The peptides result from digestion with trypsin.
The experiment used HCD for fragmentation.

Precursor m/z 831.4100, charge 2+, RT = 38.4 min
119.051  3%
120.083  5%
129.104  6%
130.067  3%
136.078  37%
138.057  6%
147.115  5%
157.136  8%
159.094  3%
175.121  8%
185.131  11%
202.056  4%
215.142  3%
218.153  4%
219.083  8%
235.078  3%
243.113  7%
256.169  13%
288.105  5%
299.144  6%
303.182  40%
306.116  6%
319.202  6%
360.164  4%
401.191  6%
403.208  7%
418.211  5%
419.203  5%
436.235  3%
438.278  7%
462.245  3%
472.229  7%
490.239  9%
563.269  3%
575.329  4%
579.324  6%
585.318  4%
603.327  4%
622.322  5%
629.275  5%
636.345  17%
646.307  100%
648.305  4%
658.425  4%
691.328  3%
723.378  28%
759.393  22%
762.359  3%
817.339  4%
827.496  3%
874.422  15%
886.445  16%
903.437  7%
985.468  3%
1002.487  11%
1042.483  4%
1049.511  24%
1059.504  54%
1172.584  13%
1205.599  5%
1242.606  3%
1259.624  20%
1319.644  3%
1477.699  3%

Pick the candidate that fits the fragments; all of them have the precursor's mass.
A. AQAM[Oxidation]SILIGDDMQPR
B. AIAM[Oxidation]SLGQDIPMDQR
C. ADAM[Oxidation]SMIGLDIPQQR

AIAM[Oxidation]SLGQDIPMDQR, choice B. For the b and y ions, the match counts are 2 for A, 17 for B and 2 for C.

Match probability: 99%
Assigned peaks: y1 (175.121), y2 (303.182), y3 (418.211), y5 (646.307), y6 (759.393), y7 (874.422), y8 (1002.487), y9 (1059.504), y10 (1172.584), y11 (1259.624), y13 (1477.699), b2 (185.131), b3 (256.169), b4 (403.208), b5 (490.239), b6 (603.327), b9 (903.437), y5-NH3 (629.275), y9-NH3 (1042.483), y11-NH3 (1242.606), b5-H2O (472.229), b6-H2O (585.318), a2 (157.136), a5 (462.245), a6 (575.329), internal AM[Oxidation] (219.083), internal M[Oxidation]S (235.078), internal AM[Oxidation]S-H2O (288.105), internal AM[Oxidation]S (306.116), internal IAM[Oxidation]S (419.203)